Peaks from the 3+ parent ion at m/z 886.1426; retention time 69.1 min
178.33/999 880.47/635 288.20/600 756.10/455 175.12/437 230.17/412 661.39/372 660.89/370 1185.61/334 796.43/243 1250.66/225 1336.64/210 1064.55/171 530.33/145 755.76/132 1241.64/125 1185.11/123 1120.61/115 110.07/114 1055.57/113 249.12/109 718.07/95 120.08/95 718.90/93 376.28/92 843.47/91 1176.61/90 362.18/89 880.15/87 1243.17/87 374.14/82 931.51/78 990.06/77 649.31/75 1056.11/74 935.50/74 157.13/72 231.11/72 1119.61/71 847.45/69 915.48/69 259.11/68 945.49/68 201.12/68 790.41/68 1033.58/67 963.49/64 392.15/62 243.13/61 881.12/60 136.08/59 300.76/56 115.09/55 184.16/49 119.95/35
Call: EFDLTK(+229.16)EEDLAALRHEIELR
Probability: 0.90
Calculated monoisotopic mass: 2655.4071 Da; Explained intensity: 59%; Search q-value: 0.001; Source protein: Dynamin-like GTPase OPA1, mitochondrial (OPA1, O60313); Residues: 347-366
Fragment matches: y1 at 175.12; y2 at 288.20; y4 at 530.33; y6 at 796.43; y11²⁺ at 660.89; y14²⁺ at 847.45; y17³⁺ at 755.76; b3 at 392.15; b9 at 1336.64; b17²⁺ at 1120.61; b18²⁺ at 1185.11; b19²⁺ at 1241.64; y7-NH3 at 935.50; y9-NH3 at 1119.61; b2-H2O at 259.11; b3-H2O at 374.14; b18-NH3²⁺ at 1176.61; a2 at 249.12; precursor-H2O³⁺ at 880.15; precursor-NH3³⁺ at 880.47; int EI at 243.13; imm. H at 110.07; imm. F at 120.08; tag ion at 230.17; y11²⁺ 13C at 661.39; b18²⁺ 13C at 1185.61

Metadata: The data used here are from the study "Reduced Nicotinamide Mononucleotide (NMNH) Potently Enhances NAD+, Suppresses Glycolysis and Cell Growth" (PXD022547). The sample was prepared from Homo sapiens. Experimental condition: material: cultured cells. Proteolysis was carried out with trypsin. For these measurements the instrument was Orbitrap Fusion Lumos and fragmentation was done by HCD.